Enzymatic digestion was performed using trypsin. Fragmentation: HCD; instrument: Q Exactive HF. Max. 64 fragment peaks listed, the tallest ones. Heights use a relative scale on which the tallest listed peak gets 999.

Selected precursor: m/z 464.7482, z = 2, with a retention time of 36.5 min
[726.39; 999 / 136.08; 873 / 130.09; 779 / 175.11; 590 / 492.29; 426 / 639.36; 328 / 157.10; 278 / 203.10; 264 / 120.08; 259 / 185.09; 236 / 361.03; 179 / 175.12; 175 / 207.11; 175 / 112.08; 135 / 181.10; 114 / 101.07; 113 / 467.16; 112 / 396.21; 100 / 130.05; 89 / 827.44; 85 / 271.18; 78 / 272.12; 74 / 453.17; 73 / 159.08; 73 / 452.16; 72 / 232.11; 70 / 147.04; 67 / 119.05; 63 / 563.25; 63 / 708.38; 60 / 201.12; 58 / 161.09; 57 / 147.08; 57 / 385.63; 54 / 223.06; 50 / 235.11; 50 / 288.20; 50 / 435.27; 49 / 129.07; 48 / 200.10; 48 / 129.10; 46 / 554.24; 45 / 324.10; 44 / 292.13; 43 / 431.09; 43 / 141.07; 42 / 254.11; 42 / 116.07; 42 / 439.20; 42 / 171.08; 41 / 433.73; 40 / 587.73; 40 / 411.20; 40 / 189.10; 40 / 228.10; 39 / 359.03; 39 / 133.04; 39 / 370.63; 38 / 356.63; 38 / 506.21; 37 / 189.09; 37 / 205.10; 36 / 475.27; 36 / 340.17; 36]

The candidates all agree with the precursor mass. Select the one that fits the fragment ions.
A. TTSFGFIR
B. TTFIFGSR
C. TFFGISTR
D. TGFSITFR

A, sequence TTSFGFIR. b and y ions matched to peaks: 8 for A, 4 for B, 2 for C and 3 for D.

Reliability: 99%
Ions assigned:
  175.12 y1+
  288.20 y2+
  435.27 y3+
  492.29 y4+
  639.36 y5+
  726.39 y6+
  827.44 y7+
  203.10 b2+
  271.18 y2-NH3+
  475.27 y4-NH3+
  708.38 y6-H2O+
  185.09 b2-H2O+
  272.12 b3-H2O+
  175.11 a2+
  161.09 int. TS-CO
  171.08 int. TS-H2O
  189.09 int. TS
  205.10 int. FG
  207.11 int. SF-CO
  235.11 int. SF
  292.13 int. SFG
  439.20 int. SFGF
  120.08 Imm-F